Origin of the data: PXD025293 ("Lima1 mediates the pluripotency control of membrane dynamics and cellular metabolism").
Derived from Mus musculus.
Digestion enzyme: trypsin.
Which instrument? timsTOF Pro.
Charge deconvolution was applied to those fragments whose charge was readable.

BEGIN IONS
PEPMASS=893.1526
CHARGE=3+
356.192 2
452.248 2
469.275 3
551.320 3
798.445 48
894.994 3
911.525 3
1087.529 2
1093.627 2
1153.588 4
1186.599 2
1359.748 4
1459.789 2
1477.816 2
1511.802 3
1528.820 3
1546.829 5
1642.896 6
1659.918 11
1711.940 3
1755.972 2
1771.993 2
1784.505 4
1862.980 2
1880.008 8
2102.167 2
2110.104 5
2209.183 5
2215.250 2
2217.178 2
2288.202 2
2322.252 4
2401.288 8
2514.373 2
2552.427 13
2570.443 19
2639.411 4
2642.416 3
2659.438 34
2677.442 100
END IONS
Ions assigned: -
Ranked matches: not identified
Observed mass: 2676.436 Da